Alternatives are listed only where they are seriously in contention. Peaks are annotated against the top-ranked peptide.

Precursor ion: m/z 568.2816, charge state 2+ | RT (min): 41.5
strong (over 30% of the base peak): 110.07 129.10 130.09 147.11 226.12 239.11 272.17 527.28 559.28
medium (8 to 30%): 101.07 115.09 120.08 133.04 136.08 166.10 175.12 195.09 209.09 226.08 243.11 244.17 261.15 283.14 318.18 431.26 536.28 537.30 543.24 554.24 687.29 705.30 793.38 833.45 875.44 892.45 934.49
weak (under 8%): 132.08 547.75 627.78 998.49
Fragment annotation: 147.11 (y1 +K) | 261.15 (y2 +N) | 318.18 (y3 +G) | 431.26 (y4 +L) | 998.49 (y9) | 239.11 (b2 +HT) | 705.30 (b6) | 129.10 (y1-H2O) | 130.09 (y1-NH3) | 833.45 (y8-CH4SO) | 934.49 (y9-CH4SO) | 687.29 (b6-H2O) | 536.28 (parent-CH4SO²⁺) | 559.28 (parent-H2O²⁺) | 110.07 (imm. H) | 120.08 (imm. F)
Best candidate: HTM(ox)TFALGNK - 0.99
Calculated monoisotopic mass: 1134.5492 Da
Precursor mass error: -0.5 ppm
Intensity explained: 55%
Bonds covered: 6 of 9
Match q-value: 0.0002
Taxon: Drosophila melanogaster
Neutral mass: 1134.549 Da
Order not shown by the fragments: M3-A6

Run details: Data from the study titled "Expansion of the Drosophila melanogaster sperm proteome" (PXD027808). The analysed material came from Drosophila melanogaster. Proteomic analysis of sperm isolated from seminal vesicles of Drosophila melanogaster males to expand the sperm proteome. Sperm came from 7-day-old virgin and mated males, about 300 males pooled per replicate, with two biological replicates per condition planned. The sample: strain: w1118; material: sperm from seminal vesicles; time: 7 days old; medium: cornmeal medium. Digestion of the proteins employed trypsin. Instrument of acquisition: Q Exactive.